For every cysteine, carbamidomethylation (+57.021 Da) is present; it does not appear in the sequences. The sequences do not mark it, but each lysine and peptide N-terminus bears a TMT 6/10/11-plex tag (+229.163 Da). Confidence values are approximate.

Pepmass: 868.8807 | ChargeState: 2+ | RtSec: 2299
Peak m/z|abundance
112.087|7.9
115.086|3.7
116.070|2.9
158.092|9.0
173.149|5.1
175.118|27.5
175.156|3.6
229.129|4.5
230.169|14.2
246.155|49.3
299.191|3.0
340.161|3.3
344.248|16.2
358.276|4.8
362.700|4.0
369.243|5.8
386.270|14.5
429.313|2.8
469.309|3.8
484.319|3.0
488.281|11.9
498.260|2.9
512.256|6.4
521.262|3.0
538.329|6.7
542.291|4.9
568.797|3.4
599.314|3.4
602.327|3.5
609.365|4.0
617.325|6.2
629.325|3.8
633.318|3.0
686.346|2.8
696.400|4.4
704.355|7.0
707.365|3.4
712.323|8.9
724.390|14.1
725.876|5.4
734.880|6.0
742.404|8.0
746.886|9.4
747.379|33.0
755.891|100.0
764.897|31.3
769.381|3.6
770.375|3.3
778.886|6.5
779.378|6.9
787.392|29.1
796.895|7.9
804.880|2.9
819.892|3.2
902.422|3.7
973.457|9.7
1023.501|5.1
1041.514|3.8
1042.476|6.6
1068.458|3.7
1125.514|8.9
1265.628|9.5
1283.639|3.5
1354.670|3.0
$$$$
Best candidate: RM(+15.99)S(+79.97)ADM(+15.99)SEIEAR - fair, 65% or RM(+15.99)SADM(+15.99)S(+79.97)EIEAR - speculative, 30%
The fragments leave the site open.
Protein's organism: Homo sapiens
Assignments (first sequence): 112.087: imm(R-NH3); 158.092: y1-NH3; 175.118: y1; 229.129: y2-NH3; 230.169: tag ion; 246.155: y2; 358.276: a1; 386.270: b1; 469.309: b2-CH4SO; 488.281: y4; 599.314: y5-H2O; 602.327: b3-H3PO4; 617.325: y5; 686.346: y6-H2O; 704.355: y6; 787.392: y7-CH4SO; 819.892: prec-H3PO4²⁺; 902.422: y8-CH4SO; 973.457: y9-CH4SO

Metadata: Derived from Homo sapiens. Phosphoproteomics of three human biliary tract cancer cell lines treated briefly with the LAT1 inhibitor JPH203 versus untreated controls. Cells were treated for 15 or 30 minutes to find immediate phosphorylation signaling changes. Experimental condition: material: biliary tract cancer cells; strain: KKU-100; time: 15 min; extract: Fe(III)-IMAC phosphopeptide enrichment. Protein cleavage by trypsin. Run on Q Exactive.